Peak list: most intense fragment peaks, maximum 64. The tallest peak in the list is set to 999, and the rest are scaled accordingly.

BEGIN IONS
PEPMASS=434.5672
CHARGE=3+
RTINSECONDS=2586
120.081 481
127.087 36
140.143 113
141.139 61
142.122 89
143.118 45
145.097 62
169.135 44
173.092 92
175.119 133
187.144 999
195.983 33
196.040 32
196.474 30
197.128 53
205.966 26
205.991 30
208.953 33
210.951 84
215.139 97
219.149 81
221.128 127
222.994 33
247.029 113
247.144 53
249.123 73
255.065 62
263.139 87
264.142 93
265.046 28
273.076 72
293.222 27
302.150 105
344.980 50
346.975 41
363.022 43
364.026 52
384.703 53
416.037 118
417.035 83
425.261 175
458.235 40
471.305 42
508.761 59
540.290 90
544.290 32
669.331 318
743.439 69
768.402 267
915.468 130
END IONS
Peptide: TIATFVEDHLR
Reliability: confident, 99%
PTMs: none; Formula: C58H92N16O18; Mass error: +1.7 ppm; Cleavages seen: 8 of 10; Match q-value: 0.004; Measured neutral mass: 1300.680 Da
Fragment annotation: 175.119 -> y1 | 425.261 -> y3 | 540.290 -> y4 | 669.331 -> y5 | 768.402 -> y6 | 384.703 -> y6^2 | 915.468 -> y7 | 458.235 -> y7^2 | 508.761 -> y8^2 | 215.139 -> b2 | 197.128 -> b2-H2O | 187.144 -> a2 | 145.097 -> internal-AT-CO | 173.092 -> internal-AT | 219.149 -> internal-FV-CO | 221.128 -> internal-TF-CO | 247.144 -> internal-FV | 249.123 -> internal-TF | 120.081 -> immonium F

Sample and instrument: The protein sample was treated with trypsin for digestion. Acquired on Q Exactive with HCD.